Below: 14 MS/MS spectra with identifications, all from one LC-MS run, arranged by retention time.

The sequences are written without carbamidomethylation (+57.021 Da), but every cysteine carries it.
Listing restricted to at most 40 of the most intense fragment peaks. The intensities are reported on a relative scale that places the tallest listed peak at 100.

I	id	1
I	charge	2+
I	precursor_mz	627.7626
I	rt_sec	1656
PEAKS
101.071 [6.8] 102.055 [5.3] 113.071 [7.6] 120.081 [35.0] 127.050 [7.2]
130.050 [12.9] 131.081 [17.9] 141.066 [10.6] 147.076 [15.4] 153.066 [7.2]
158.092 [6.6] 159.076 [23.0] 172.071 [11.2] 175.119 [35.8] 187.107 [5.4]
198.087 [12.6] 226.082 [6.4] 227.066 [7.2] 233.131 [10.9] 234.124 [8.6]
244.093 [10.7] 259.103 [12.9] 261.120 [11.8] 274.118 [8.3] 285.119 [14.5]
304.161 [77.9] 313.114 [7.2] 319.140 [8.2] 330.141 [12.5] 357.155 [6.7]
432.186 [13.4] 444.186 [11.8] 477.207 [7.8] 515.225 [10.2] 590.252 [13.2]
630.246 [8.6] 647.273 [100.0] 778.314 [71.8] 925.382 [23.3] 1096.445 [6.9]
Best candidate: ASGNFMGGNDER
P(correct): 99%
Neutral mass: 1253.511 Da
Interpreted peaks: imm. E 102.055; imm. F 120.081; a2 131.081; b2-H2O 141.066; y1-NH3 158.092; b2 159.076; int GN 172.071; y1 175.119; b3-H2O 198.087; int SGN 259.103; y2 304.161; b4-NH3 313.114; int GNF 319.140; b4 330.141; b5 477.207; y4-H2O 515.225; y5 590.252; y6-NH3 630.246; y6 647.273; y7 778.314; y8 925.382; y10 1096.445

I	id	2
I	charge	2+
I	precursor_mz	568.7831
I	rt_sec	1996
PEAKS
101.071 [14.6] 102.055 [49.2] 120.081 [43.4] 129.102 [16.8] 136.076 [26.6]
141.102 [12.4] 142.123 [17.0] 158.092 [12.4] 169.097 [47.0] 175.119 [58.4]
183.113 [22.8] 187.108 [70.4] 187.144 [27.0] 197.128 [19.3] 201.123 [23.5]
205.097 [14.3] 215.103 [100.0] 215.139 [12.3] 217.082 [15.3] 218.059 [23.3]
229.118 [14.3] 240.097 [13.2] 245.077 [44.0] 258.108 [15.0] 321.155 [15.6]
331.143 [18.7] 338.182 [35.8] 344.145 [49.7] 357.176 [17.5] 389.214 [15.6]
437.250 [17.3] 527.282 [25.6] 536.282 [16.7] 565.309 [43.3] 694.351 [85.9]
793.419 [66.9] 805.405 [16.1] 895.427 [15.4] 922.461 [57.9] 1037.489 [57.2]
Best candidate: VDEVEQVYR
P(correct): 99%
Neutral mass: 1135.552 Da
Interpreted peaks: imm. Q 101.071; imm. E 102.055; imm. Y 136.076; y1-NH3 158.092; y1 175.119; a2 187.108; int EV-CO 201.123; b2 215.103; int DE-CO 217.082; int EV 229.118; int EQ-H2O 240.097; int DE 245.077; int EQ 258.108; y2-NH3 321.155; y2 338.182; b3 344.145; int VEQ 357.176; y3 437.250; y4 565.309; y5 694.351; y6 793.419; y7 922.461; y8 1037.489

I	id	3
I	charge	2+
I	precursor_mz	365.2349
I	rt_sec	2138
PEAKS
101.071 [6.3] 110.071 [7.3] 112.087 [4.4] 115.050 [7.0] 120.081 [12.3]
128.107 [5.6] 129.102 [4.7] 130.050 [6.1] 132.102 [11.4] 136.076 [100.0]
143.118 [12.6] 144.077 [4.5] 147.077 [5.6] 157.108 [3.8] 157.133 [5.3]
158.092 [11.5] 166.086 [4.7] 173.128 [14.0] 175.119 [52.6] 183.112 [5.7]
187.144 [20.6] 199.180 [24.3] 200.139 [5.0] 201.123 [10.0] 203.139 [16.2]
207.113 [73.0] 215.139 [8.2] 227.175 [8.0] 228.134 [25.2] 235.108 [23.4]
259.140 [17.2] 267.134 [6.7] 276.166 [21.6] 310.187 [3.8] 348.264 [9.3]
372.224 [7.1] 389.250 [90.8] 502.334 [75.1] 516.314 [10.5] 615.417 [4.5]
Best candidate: GGLILTR
P(correct): 98%
Neutral mass: 728.455 Da
Interpreted peaks: imm. R-NH3 112.087; b2 115.050; y1-H2O 157.108; y1-NH3 158.092; y1 175.119; int LT-CO 187.144; int LI-CO 199.180; a3 200.139; int LT 215.139; int LI 227.175; b3 228.134; y2-NH3 259.140; y2 276.166; y3-NH3 372.224; y3 389.250; y4 502.334; y5 615.417

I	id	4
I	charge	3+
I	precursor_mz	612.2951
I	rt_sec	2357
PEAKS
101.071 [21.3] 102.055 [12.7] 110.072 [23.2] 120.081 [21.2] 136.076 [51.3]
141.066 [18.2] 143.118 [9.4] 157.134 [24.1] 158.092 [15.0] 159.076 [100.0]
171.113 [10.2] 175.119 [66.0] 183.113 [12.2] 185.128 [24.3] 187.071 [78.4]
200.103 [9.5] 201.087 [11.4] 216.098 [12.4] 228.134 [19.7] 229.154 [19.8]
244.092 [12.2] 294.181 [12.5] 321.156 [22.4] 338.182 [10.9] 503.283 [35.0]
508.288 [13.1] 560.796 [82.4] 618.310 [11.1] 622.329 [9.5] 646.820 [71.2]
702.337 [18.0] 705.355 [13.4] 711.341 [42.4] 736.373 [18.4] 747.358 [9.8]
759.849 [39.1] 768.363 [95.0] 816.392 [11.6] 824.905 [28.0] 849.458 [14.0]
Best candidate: DALNEGDDRINNGIYR
P(correct): 99%
Neutral mass: 1833.863 Da
Interpreted peaks: imm. E 102.055; imm. Y 136.076; int GI-CO 143.118; int AL-CO 157.134; y1-NH3 158.092; a2 159.076; int GI 171.113; y1 175.119; int AL 185.128; b2 187.071; int NE-CO 216.098; int LN 228.134; int NE 244.092; y2-NH3 321.156; y2 338.182; y8^2+ 503.283; y4 508.288; y9^2+ 560.796; y10^2+ 618.310; y5 622.329; y11^2+ 646.820; y12-H2O^2+ 702.337; y12^2+ 711.341; y6 736.373; y13-NH3^2+ 759.849; y13^2+ 768.363; y14-NH3^2+ 816.392; y14^2+ 824.905; y7 849.458

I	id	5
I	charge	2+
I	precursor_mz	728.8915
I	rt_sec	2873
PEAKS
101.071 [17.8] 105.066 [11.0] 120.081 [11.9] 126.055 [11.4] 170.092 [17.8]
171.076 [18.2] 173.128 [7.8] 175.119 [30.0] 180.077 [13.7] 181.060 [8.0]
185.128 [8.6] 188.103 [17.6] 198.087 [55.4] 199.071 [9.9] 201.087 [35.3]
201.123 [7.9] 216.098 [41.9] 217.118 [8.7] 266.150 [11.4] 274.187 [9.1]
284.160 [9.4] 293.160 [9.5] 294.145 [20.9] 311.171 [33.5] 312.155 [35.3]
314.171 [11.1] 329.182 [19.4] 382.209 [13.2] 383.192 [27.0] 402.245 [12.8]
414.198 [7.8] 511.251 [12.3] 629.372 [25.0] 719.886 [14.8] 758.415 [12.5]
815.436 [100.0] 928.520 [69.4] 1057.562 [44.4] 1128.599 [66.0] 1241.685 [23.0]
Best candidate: QSIAELGENIQVR
P(correct): 99%
Neutral mass: 1455.768 Da
Interpreted peaks: a1 101.071; int SI-CO 173.128; y1 175.119; int IA 185.128; a2 188.103; b2-H2O 198.087; b2-NH3 199.071; int AE 201.087; int SI 201.123; b2 216.098; y2 274.187; b3-H2O 311.171; b3-NH3 312.155; int IAE 314.171; b3 329.182; b4-H2O 382.209; b4-NH3 383.192; y3 402.245; int LGEN 414.198; b5-H2O 511.251; y5 629.372; parent-H2O^2+ 719.886; y6 758.415; y7 815.436; y8 928.520; y9 1057.562; y10 1128.599; y11 1241.685

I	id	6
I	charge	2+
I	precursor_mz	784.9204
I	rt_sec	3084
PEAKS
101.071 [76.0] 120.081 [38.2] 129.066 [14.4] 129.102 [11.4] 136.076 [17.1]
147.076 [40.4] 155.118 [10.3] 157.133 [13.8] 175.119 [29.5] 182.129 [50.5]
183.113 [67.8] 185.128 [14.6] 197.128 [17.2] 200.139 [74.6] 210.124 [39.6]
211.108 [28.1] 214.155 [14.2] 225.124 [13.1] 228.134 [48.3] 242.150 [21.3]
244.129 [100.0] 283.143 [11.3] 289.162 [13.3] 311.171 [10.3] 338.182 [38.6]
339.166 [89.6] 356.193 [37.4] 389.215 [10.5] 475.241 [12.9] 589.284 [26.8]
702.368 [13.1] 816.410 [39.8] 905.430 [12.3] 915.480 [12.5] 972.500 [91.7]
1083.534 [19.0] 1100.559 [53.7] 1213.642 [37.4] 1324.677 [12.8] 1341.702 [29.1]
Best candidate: QVQLQGVNINWNR
P(correct): 99%
Neutral mass: 1567.826 Da
Interpreted peaks: a1 101.071; y1 175.119; a2 200.139; b2-H2O 210.124; b2-NH3 211.108; int QL-CO 214.155; b2 228.134; int QL 242.150; y2 289.162; b3-H2O 338.182; b3-NH3 339.166; b3 356.193; y3 475.241; y4 589.284; y5 702.368; y6 816.410; y7 915.480; y8 972.500; y9-NH3 1083.534; y9 1100.559; y10 1213.642; y11-NH3 1324.677; y11 1341.702

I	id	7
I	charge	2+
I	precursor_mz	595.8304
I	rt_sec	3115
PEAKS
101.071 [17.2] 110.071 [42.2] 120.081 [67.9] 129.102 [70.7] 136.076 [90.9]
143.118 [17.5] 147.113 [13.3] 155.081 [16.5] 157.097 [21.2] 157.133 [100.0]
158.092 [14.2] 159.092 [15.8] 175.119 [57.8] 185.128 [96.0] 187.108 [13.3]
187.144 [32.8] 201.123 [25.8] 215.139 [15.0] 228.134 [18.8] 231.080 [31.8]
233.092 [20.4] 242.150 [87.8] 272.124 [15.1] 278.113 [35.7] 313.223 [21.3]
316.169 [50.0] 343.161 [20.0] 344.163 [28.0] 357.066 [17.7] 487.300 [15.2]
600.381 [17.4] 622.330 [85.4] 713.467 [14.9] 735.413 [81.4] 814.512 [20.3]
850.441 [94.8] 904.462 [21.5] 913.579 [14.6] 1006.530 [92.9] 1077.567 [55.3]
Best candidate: IAGVDLGLNYR
P(correct): 99%
Neutral mass: 1189.646 Da
Interpreted peaks: int GV-CO 129.102; imm. Y 136.076; int GV 157.097; a2 157.133; y1-NH3 158.092; y1 175.119; b2 185.128; int LN 228.134; b3 242.150; int GVD 272.124; int AGVD 343.161; y5 622.330; y6 735.413; y7 850.441; y9 1006.530; y10 1077.567
Likely also present: YNVTLLAIQR (2+, m/z 595.85): b2 278.113; y4 487.300; y5 600.381; y6 713.467; y7 814.512; y8 913.579

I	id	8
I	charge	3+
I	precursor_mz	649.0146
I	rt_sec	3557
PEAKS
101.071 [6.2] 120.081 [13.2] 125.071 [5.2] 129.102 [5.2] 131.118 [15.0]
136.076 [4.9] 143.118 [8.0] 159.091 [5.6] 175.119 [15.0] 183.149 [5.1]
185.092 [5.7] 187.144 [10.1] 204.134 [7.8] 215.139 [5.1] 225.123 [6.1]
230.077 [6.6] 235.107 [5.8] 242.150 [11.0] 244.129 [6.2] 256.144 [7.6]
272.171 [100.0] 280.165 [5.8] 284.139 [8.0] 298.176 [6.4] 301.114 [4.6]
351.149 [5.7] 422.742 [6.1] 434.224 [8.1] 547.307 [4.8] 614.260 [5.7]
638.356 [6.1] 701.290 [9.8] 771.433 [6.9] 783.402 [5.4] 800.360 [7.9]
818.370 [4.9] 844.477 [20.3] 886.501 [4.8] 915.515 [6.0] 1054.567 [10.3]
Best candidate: EM(ox)QQVSVVIAPSLLTEGK
P(correct): 90%
Neutral mass: 1944.022 Da
Interpreted peaks: imm. Q 101.071; y1-H2O 129.102; y2 204.134; int PSL-H2O 280.165; int PSL 298.176; y8^2+ 422.742; y4 434.224; y5 547.307; b5-H2O 614.260; b6-H2O 701.290; b7-H2O 800.360; b7 818.370; y8 844.477; y9 915.515

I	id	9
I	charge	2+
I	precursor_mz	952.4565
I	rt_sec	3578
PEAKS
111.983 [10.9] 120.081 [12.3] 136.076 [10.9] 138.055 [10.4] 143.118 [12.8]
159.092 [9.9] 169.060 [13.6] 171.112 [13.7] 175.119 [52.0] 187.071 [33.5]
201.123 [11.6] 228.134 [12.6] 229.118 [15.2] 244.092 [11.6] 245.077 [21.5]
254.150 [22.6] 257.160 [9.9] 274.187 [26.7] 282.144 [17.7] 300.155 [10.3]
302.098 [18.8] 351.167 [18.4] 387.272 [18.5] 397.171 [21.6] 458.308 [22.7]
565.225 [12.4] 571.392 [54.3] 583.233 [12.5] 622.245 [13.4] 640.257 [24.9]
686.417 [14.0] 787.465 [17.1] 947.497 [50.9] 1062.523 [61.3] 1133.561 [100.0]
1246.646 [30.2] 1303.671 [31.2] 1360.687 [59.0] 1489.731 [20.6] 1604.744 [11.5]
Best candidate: EGLDEGGLADCTDLAIVR
P(correct): 99%
Neutral mass: 1902.898 Da
Interpreted peaks: int GL-CO 143.118; b2-H2O 169.060; int GL 171.112; y1 175.119; b2 187.071; int LD-CO 201.123; int GGL 228.134; int LD 229.118; int EGG 244.092; int DE 245.077; y2-NH3 257.160; y2 274.187; b3-H2O 282.144; b3 300.155; int DEG 302.098; y3 387.272; b4-H2O 397.171; y4 458.308; y5 571.392; b6-H2O 583.233; b7-H2O 640.257; y6 686.417; y7 787.465; y8 947.497; y9 1062.523; y10 1133.561; y11 1246.646; y12 1303.671; y13 1360.687; y14 1489.731; y15 1604.744

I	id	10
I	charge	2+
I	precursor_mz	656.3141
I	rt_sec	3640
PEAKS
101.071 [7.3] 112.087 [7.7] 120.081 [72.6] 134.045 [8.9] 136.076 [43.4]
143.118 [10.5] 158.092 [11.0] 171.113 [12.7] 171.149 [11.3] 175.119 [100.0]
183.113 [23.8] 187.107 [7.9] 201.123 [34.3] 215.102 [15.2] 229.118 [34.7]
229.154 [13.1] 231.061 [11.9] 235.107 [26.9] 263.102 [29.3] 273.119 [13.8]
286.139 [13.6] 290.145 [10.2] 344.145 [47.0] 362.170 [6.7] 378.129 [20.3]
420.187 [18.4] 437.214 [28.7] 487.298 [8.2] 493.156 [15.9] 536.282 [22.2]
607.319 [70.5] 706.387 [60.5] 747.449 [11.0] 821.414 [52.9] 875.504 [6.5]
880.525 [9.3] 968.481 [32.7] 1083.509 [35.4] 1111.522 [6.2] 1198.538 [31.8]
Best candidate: IDDFDVAVFDR
P(correct): 99%
Neutral mass: 1310.614 Da
Interpreted peaks: imm. R-NH3 112.087; imm. F 120.081; int VA-CO 143.118; y1-NH3 158.092; int VA 171.113; y1 175.119; int DV-CO 187.107; a2 201.123; int DV 215.102; b2 229.118; int DD 231.061; int DF-CO 235.107; int DF 263.102; y2-NH3 273.119; int DVA 286.139; y2 290.145; b3 344.145; int FDV 362.170; int DDF 378.129; y3-NH3 420.187; y3 437.214; int DDFD 493.156; y4 536.282; y5 607.319; y6 706.387; y7 821.414; y8 968.481; y9 1083.509; y10 1198.538

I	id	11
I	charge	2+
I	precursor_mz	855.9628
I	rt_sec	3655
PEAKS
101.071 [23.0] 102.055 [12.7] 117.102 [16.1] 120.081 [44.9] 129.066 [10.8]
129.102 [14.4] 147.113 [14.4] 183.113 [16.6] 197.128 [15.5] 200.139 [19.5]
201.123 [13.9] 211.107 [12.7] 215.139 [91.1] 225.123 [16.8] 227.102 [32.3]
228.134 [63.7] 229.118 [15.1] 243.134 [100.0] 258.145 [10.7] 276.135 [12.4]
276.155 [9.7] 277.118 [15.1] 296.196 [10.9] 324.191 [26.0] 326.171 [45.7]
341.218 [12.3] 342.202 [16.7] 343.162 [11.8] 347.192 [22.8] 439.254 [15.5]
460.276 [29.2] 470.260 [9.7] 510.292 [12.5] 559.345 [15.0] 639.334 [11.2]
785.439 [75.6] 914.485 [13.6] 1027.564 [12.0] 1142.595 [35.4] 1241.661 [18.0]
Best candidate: ELVQVDLEPEVLAEK
P(correct): 99%
Neutral mass: 1709.911 Da
Interpreted peaks: imm. Q 101.071; a1 102.055; y1-H2O 129.102; y1 147.113; int VQ-CO 200.139; int DL-CO 201.123; a2 215.139; b2-H2O 225.123; int EP 227.102; int VQ 228.134; int DL 229.118; b2 243.134; y2-H2O 258.145; y2 276.155; b3-H2O 324.191; int PEV 326.171; int LVQ 341.218; b3 342.202; int QVD 343.162; y3 347.192; int PEVL 439.254; y4 460.276; b4 470.260; int PEVLA 510.292; y5 559.345; int PEVLAE 639.334; y7 785.439; y8 914.485; y9 1027.564; y10 1142.595; y11 1241.661

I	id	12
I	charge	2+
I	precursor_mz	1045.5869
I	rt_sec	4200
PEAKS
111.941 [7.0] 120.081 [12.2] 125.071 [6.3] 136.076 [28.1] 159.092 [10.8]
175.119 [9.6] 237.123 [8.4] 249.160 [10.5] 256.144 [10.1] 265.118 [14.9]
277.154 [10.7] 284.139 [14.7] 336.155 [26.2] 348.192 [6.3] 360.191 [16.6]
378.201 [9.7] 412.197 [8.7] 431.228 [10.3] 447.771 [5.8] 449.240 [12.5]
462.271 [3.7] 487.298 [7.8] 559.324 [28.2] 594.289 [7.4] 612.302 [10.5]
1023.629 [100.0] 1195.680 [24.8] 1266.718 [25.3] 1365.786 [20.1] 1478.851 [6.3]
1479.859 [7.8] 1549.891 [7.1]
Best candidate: YITYAIVAGDPNILVVNVR
P(correct): 99%
Neutral mass: 2089.159 Da
Interpreted peaks: imm. Y 136.076; y1 175.119; int TY-CO 237.123; a2 249.160; int TY 265.118; b2 277.154; int TYA 336.155; int YAI 348.192; b3-H2O 360.191; b3 378.201; int ITYA 449.240; y4 487.298; b5-H2O 594.289; b5 612.302; y9 1023.629; y11 1195.680; y12 1266.718; y13 1365.786; y15 1549.891

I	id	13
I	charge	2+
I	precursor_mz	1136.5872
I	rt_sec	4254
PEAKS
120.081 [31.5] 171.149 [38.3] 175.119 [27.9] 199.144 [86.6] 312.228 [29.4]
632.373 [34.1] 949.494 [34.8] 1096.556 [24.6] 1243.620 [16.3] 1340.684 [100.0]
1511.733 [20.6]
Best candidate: VVIFGSGTGNPFFTTDTTAALR
P(correct): 90%
Neutral mass: 2271.160 Da
Interpreted peaks: imm. F 120.081; a2 171.149; y1 175.119; b2 199.144; b3 312.228; y6 632.373; y9 949.494; y10 1096.556; y11 1243.620; y12 1340.684

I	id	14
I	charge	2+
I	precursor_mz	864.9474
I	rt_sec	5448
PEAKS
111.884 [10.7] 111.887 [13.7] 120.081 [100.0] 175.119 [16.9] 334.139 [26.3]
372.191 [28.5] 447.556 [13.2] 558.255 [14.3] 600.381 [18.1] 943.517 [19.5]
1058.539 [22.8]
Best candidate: (pyro)-QLFADLDVEDVVNLR
P(correct): 90%
Neutral mass: 1727.880 Da
Interpreted peaks: imm. F 120.081; y1 175.119; int FAD 334.139; b3 372.191; b5 558.255; y5 600.381; y8 943.517; y9 1058.539

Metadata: The material is from Synechococcus elongatus PCC 7942 = FACHB-805. Digestion of the proteins employed trypsin. Instrument | Q Exactive.